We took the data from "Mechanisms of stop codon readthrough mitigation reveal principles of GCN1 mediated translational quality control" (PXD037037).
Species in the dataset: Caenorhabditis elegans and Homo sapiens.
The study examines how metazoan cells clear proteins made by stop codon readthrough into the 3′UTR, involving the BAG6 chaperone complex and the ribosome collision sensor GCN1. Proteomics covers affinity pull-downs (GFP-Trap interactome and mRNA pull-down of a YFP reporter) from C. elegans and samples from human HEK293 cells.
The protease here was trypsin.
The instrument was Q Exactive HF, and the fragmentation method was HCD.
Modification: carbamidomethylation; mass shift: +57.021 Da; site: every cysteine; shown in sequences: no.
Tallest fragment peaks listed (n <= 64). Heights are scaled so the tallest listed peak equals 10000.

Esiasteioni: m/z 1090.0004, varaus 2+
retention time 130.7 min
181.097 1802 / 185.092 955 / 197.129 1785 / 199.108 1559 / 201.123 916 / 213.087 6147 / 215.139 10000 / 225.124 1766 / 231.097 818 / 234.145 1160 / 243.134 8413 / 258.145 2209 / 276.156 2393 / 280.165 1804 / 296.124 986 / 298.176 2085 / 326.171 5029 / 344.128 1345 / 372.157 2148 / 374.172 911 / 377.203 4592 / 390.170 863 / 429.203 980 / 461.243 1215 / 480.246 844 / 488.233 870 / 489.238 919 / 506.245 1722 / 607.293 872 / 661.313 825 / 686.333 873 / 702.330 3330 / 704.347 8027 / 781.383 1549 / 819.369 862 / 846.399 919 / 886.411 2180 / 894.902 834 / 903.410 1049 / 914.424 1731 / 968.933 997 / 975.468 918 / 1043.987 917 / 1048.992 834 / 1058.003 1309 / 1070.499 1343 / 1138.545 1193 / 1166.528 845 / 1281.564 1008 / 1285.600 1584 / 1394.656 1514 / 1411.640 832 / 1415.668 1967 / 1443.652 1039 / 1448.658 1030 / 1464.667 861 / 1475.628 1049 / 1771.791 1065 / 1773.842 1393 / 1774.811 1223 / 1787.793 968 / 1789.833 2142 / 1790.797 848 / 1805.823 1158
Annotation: y2 +EK at 276.156; y3 +T at 377.203; y4 +E at 506.245; y5 +T at 607.293; y6 +P at 704.347; y7 +D at 819.369; y8 +R at 975.468; y8^2 at 488.233; y9 +Y at 1138.545; y10 +F at 1285.600; y11 +Y at 1448.658; y12^2 +L at 781.383; y14 +P(ox)D at 1789.833; y15^2 +M(ox) at 968.933; b2 +EI at 243.134; b3 +M(ox) at 390.170; b11 at 1475.628; y2-18 at 258.145; y6-18 at 686.333; y14-18 at 1771.791; y14-18^2 at 886.411; b2-18 at 225.124; b3-64 at 326.171; b3-18 at 372.157; a2 at 215.139; precursor-64^2 at 1058.003; internal PT-18 at 181.097; internal DP-28 at 185.092; internal PT at 199.108; internal DP at 213.087; internal TE at 231.097; internal IM(ox)P(ox) at 374.172
Shortlist:
#1 EIM(ox)P(ox)DLYFYRDPTETEK (prob. 75%)
Measured neutral mass: 2177.986 Da